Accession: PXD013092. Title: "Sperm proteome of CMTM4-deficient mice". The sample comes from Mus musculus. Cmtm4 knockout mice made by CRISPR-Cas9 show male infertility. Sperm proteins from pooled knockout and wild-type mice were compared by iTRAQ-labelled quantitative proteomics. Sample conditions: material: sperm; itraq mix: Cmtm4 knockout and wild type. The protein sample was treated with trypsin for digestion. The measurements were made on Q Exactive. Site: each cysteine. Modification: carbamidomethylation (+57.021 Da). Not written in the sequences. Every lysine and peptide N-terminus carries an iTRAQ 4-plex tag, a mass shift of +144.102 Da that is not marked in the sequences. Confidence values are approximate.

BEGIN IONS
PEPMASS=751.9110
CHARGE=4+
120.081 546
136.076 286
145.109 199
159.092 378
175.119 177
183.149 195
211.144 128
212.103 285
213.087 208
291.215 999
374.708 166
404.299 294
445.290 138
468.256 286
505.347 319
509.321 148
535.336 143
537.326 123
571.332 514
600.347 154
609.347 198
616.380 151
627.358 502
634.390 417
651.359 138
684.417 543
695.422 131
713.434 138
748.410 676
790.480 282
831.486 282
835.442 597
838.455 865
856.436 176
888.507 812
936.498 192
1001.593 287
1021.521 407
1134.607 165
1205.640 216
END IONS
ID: VQAQLFGILTVTAQEGGNNEGVETIK
How sure: good, 90%
Alternatives: none close
PTMs: only the fixed ones
Molecular formula: C126[13C]6H218N34[15N]2O43
Calculated monoisotopic mass: 3003.6120 Da
Cleavages seen: 10 of 25
Source protein: Mitochondria-eating protein (Spata18, Q0P557)
Organism: Mus musculus
Measured neutral mass: 3003.615 Da
Order not shown by the fragments: V1-Q4, L9-E20, G21-V22
Peak labels: immonium F (120.081), intact tag (145.109), y1 (291.215), y2 (404.299), y3 (505.347), b4 (571.332), y4-H2O (616.380), y4 (634.390), b5 (684.417), y6 (790.480), b6 (831.486), b7 (888.507), b8 (1001.593)